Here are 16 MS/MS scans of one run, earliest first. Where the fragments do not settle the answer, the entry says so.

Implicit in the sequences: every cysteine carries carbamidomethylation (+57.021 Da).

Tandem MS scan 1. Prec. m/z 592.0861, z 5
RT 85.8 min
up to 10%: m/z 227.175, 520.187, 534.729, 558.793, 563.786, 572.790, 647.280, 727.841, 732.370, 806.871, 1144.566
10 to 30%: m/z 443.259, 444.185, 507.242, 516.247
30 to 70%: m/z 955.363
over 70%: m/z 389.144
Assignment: ALSHPHSVDSLPTSANQEDHVSMAPAAGK as its M+2 isotope, possible, 55%
Assigned peaks: 443.259 y5, 507.242 b10-H2O++, 516.247 b10++, 563.786 b11-H2O++, 572.790 b11++, 727.841 y14++, 732.370 y8, 806.871 y16++, 1144.566 b11

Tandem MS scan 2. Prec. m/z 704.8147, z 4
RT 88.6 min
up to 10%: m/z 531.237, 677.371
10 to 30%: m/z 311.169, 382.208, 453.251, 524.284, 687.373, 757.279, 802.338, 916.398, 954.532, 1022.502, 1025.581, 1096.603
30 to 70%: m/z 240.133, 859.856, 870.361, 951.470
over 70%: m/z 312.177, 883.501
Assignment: CEPTPDGIIIDGGQM(ox)GGGEVHGHGDHR as its M+2 isotope, possible, 60%
Assigned peaks: 312.177 y2, 757.279 b7, 802.338 y16++, 859.856 y17++, 870.361 b8, 916.398 y18++

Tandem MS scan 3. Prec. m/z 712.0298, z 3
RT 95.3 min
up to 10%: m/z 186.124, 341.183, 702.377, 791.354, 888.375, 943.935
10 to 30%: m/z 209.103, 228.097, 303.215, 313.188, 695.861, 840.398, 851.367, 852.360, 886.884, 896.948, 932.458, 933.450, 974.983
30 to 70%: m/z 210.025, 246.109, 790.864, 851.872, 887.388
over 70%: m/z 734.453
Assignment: GKGVLVTMN(deam)DEIQSGRDVSK, unlikely, 35%; GKGVLVTMNDEIQ(deam)SGRDVSK, unlikely, 15%
Assigned peaks (first sequence): 186.124 b2, 790.864 y14++, 840.398 y15++, 896.948 y16++, 974.983 y18++

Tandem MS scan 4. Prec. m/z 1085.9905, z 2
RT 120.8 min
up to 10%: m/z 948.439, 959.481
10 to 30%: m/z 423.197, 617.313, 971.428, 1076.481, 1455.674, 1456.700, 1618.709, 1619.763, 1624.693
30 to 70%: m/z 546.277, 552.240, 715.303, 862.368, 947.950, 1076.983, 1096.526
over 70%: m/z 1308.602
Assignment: VEGHEYFPDHGQLDGQWR as its M+1 isotope, probable, 90%
Modified residues: none | Intensity explained: 81% | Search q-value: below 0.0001 | Protein match: Peptidase (PP_4583, Q88E83) | Location: 263-280
Assigned peaks: 423.197 b4, 546.277 y4, 552.240 b5, 715.303 b6, 862.368 b7, 971.428 y16++, 1076.481 precursor-H2O++, 1076.983 precursor-NH3++, 1096.526 y9, 1308.602 y11, 1455.674 y12, 1624.693 b14

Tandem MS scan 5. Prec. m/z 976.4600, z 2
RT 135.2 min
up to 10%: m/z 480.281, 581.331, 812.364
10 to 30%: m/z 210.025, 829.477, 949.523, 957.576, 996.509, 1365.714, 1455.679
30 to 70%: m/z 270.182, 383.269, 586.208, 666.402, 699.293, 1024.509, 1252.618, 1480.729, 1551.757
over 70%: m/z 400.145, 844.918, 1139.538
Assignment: MMHADLIDQDDLAGHLR as its M+1 isotope, confident, 99%
Modified residues: none | Intensity explained: 74% | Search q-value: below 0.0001 | Protein match: Uncharacterized protein (PP_0299, Q88R35) | Location: 68-84
Assigned peaks: 400.145 b3, 586.208 b5, 666.402 y6, 699.293 b6, 812.364 b7, 844.918 y15++, 1024.509 y9, 1139.538 y10, 1252.618 y11, 1365.714 y12, 1480.729 y13, 1551.757 y14

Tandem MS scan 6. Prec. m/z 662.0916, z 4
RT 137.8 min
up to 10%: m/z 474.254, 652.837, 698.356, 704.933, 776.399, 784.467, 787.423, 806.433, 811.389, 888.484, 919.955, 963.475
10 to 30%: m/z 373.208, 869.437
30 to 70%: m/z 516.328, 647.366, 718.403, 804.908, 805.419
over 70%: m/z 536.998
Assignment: RIVFMASTEGGVDIEKVAHETPEK as its M+2 isotope, likely, 65%; RIVFMASTEGGVDIEKIAHDTPEK as its M+2 isotope, unlikely, 25%
Assigned peaks (first sequence): 373.208 y3, 474.254 y4, 516.328 b4, 647.366 b5, 698.356 y12++, 718.403 b6, 776.399 y14++, 787.423 b7-H2O, 804.908 y15++, 811.389 y7, 869.437 y16++, 888.484 b8-H2O, 919.955 y17++, 963.475 y18++

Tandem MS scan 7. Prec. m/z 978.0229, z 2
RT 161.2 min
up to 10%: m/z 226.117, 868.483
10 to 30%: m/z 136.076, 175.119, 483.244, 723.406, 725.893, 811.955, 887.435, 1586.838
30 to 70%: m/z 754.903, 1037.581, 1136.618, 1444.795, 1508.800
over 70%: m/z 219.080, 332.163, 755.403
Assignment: SMILPQM(ox)VGLTIAVHNGR as its M+2 isotope, probable, 90%
Modified residues: oxidation on M7 | Intensity explained: 77% | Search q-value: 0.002 | Protein match: Small ribosomal subunit protein uS19 (rpsS, Q88QN1) | Location: 38-55
Assigned peaks: 175.119 y1, 219.080 b2, 226.117 internal-PQ, 332.163 b3, 483.244 y4, 754.903 y14++, 755.403 y14++ iso1, 1037.581 y10, 1444.795 y14-CH4SO, 1508.800 y14

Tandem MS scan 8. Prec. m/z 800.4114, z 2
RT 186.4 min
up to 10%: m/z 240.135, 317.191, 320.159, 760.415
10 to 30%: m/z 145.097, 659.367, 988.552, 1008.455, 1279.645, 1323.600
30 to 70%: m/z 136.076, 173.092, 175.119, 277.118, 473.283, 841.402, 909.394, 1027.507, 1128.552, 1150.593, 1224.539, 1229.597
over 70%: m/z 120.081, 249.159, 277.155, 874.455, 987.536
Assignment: TAFEYLNTWGVAAR as its M+1 isotope, probable, 90%
Modified residues: none | Intensity explained: 69% | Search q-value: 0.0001 | Protein match: Carboxylesterase 2 (estB, Q88NB6) | Location: 178-191
Assigned peaks: 120.081 imm. F, 136.076 imm. Y, 145.097 a2, 173.092 b2, 175.119 y1, 249.159 internal-YL-CO, 277.118 internal-FE, 277.155 internal-YL, 317.191 y3, 320.159 b3, 473.283 y5, 659.367 y6, 760.415 y7, 874.455 y8, 987.536 y9, 1150.593 y10, 1279.645 y11

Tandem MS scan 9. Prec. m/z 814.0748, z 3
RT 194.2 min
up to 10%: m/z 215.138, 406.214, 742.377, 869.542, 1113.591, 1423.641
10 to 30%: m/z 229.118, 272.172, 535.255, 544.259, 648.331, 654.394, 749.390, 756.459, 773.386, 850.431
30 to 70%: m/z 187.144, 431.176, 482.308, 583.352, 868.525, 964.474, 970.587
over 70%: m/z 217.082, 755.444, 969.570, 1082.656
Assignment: TLNNSFIILDESQNTTLEQMK as its M+1 isotope, probable, 85%
Modified residues: none | Intensity explained: 25% | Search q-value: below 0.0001 | Protein match: PhoH-like protein (ybeZ, Q88DN7) | Location: 228-248
Assigned peaks: 187.144 a2, 215.138 b2, 406.214 y3, 535.255 y4, 648.331 y5, 749.390 y6, 773.386 b7-NH3, 850.431 y7, 964.474 y8, 1113.591 b10-H2O, 1423.641 y12

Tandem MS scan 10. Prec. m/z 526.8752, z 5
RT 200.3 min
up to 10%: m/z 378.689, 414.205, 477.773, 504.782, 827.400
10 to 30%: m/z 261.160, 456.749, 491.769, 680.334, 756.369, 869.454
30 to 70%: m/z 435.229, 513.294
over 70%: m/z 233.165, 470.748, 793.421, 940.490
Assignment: unassigned

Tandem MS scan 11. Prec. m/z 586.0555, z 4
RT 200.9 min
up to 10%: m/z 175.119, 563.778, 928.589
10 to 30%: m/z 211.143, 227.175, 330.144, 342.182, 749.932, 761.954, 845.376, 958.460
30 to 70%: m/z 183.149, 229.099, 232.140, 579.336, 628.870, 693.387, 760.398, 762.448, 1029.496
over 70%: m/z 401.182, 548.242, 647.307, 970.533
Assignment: TEVHYGSALAPMLPILVSNDGR as its M+1 isotope, probable, 90%
Modified residues: none | Intensity explained: 68% | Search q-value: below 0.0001 | Protein match: Outer-membrane porin E (oprE, Q88R99) | Location: 125-146
Assigned peaks: 175.119 y1, 183.149 internal-LP-CO, 211.143 internal-LP, 227.175 internal-IL, 229.099 internal-PM, 232.140 y2, 330.144 y3-NH3, 342.182 internal-PML, 548.242 y5, 563.778 b11++, 647.307 y6, 760.398 y7, 845.376 b8, 958.460 b9, 970.533 y9, 1029.496 b10

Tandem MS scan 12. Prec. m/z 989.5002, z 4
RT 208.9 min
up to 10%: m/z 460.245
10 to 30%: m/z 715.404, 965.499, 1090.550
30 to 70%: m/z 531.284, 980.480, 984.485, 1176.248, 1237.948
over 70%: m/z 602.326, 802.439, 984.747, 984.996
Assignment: QLSVDAAIYQITKENVLTRDPNDSTNTYSIAAGEVR as its M+2 isotope, unlikely, 20%; QLSVDAAIYQITKENVLTRDPN(deam)DSTNTYSIAAGEVR as its M+1 isotope, unlikely, 10%; QLSVDAAIYQITKEN(deam)VLTRDPNDSTNTYSIAAGEVR as its M+1 isotope, unlikely, 10%; QLSVDAAIYQITKENVLTRDPNDSTN(deam)TYSIAAGEVR as its M+1 isotope, unlikely, 5%
Assigned peaks (first sequence): 460.245 y4, 531.284 y5, 602.326 y6, 715.404 y7, 802.439 y8, 965.499 y9, 984.485 precursor-H2O++++, 984.747 precursor-NH3++++, 984.996 precursor-NH3++++ iso1, 1237.948 y34+++

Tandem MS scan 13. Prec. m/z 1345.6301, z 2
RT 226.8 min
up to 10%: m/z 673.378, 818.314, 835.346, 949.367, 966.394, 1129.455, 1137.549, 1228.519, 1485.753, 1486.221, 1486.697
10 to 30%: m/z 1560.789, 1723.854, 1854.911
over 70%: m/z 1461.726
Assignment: NFEDSELMYVPQVYWDLCRPK as its M+1 isotope, probable, 90%
Modified residues: only the fixed ones | Intensity explained: 90% | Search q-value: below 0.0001 | Protein match: Probable protein kinase UbiB (ubiB, A5WA47) | Location: 220-240
Assigned peaks: 673.378 y5, 818.314 b7-NH3, 835.346 b7, 949.367 b8-NH3, 966.394 b8, 1129.455 b9, 1137.549 y8, 1228.519 b10, 1461.726 y11, 1560.789 y12, 1723.854 y13, 1854.911 y14

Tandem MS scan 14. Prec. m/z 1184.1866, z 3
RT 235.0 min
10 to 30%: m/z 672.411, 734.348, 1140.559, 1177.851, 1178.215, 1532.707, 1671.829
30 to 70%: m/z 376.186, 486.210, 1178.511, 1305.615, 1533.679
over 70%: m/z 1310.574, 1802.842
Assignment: SGGFHFDYDEDSGKWVCEKSEELLGEMLER as its M+1 isotope, possible, 60%
Assigned peaks: 486.210 b5, 734.348 y6, 1140.559 y19++, 1177.851 precursor-H2O+++, 1305.615 y11, 1532.707 y25++

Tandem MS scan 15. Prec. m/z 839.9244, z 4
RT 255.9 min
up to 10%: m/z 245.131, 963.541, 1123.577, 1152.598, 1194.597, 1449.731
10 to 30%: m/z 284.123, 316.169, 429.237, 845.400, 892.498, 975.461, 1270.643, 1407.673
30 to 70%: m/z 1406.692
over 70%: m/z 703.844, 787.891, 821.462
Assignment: MLALAGTPLGM(ox)NFAFLDPAPDACAAPLGEHLR as its M+3 isotope, probable, 85%
Modified residues: oxidation on M11 | Intensity explained: 88% | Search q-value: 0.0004 | Protein match: N5-carboxyaminoimidazole ribonucleotide synthase (purK, Q88C48) | Location: 14-45
Assigned peaks: 245.131 b2, 284.123 internal-DPA, 316.169 b3, 703.844 y13++, 787.891 y15++, 821.462 y7, 845.400 y16++, 892.498 y8, 963.541 y9, 975.461 y18++, 1123.577 y10, 1194.597 y11, 1406.692 y13

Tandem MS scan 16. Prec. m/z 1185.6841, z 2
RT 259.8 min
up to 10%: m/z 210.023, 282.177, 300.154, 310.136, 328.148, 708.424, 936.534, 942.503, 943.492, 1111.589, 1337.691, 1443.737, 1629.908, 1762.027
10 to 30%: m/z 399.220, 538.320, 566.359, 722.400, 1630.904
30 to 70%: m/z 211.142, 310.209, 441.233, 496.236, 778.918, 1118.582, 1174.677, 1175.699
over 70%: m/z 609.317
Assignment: LGVEIPVVPGIMPITNYSKLAR as its M+3 isotope, unlikely, 30%
Assigned peaks: 399.220 b4, 708.424 b7, 1630.904 b16

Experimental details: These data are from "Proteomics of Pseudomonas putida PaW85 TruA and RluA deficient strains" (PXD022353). Sample organism: Pseudomonas putida KT2440. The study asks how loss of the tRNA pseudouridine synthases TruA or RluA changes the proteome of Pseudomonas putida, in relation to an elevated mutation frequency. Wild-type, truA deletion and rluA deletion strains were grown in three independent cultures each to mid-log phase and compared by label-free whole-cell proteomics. Sample details: strain: PaW85 (KT2440 isogenic); material: whole cells; genotype: wild type; medium: M9 glucose + casamino acids; time: mid-log phase. The proteins were cleaved with trypsin. These spectra were measured on LTQ Orbitrap XL.